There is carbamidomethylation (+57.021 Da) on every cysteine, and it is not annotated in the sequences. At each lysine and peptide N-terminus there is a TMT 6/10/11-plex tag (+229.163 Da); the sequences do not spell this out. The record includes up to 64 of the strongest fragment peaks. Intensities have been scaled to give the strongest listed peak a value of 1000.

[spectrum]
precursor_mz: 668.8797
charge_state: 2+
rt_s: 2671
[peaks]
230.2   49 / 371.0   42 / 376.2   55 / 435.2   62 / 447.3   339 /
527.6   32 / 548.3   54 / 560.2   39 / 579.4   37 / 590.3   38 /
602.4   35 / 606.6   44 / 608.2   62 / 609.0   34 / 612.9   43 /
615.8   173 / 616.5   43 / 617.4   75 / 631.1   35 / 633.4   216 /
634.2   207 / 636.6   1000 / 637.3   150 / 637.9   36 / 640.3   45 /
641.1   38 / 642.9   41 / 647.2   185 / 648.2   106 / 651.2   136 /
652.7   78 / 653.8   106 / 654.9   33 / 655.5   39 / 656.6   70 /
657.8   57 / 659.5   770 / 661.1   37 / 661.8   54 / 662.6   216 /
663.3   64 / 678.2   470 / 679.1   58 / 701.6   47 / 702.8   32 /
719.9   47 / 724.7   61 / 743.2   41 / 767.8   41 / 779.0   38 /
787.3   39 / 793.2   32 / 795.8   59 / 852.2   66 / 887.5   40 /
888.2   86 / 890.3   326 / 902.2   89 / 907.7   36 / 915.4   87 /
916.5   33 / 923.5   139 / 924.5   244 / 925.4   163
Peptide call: LGYDPDAK, fair
Precursor neutral mass: 1335.745 Da
What each peak is: [(678.2, "b4"), (447.3, "y2"), (890.3, "b6"), (679.1, "b4 iso1"), (376.2, "y1")]

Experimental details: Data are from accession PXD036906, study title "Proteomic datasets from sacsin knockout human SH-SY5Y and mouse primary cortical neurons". The biological material was derived from Mus musculus. The enzyme used for digestion was trypsin. How were the ions fragmented? By CID. MS2 resolution: low (0.5 m/z tolerance).